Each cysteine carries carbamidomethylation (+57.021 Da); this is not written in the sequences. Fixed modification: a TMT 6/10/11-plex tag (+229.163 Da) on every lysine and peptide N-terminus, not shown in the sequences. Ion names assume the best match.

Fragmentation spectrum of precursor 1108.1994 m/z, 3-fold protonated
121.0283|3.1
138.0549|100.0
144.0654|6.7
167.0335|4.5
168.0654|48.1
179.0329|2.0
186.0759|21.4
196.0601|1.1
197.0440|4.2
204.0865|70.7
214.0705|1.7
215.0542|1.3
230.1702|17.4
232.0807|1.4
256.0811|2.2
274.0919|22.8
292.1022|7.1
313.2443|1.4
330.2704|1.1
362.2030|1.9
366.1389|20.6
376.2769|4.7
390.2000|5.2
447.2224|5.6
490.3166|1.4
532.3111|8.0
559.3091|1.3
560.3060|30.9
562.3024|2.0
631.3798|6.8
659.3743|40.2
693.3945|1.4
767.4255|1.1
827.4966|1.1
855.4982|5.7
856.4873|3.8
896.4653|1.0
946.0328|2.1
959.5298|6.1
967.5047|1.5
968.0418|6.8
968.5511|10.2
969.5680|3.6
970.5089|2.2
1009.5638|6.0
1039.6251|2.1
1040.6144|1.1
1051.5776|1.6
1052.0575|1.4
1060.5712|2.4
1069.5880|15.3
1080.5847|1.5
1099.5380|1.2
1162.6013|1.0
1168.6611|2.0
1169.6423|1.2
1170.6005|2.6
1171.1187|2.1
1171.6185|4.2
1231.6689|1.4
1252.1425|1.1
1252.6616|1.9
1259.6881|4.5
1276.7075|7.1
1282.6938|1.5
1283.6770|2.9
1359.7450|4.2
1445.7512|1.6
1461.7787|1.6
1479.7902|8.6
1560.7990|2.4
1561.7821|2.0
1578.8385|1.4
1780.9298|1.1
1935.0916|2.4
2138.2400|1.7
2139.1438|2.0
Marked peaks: 376.28 is y1 +K, 490.32 is y2 +N, 767.43 is y4 +NY, 896.47 is y5 +E, 967.50 is y6 +A, 1080.58 is y7 +L, 1276.71 is y9 +PV, 390.20 is b1 +C, 447.22 is b2 +G, 560.31 is b3 +L, 659.37 is b4 +V, 855.50 is b6 +PV, 1039.63 is b8 +LA, 1168.66 is b9 +E, 1282.69 is b10 +N, 1445.75 is b11 +Y, 1259.69 is y9-NH3, 362.20 is a1, 532.31 is a3, 631.38 is a4, 827.50 is a6, 138.05 is oxonium HexNAc fragment, 144.07 is oxonium HexNAc fragment, 168.07 is oxonium HexNAc-2H2O, 186.08 is oxonium HexNAc-H2O, 204.09 is oxonium HexNAc, 274.09 is oxonium NeuAc-H2O, 292.10 is oxonium NeuAc, 366.14 is oxonium HexHexNAc, 968.04 is Y0²⁺, 1069.59 is Y1²⁺, 1171.12 is Y2²⁺, 1252.14 is Y3²⁺, 1935.09 is Y0, 230.17 is whole tag, 968.55 is Y0²⁺+i, 1171.62 is Y2²⁺+i
Best match: CGLVPVLAENYN[Glycan:HexNAc3Hex3NeuAc1]K isolated at M+1, 90%
Mods: an N-glycan of composition HexNAc3Hex3NeuAc1 on N12 | Chemical formula: C134[13C]8H231N23[15N]2O62S | Theoretical neutral mass: 3320.5621 Da | Share of listed intensity explained: 84% | Cleavages seen: 11 of 12 | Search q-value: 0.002 | Protein: Serotransferrin (TF, P02787) | Protein's organism: Homo sapiens | Residues the ladder does not order: P5-V6

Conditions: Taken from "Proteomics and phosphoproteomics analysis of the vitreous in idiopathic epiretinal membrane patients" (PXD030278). Taxonomy: Homo sapiens. The sample: material: vitreous humor. Proteins were proteolysed with trypsin. The instrument was Orbitrap Exploris 480, and the fragmentation method was HCD.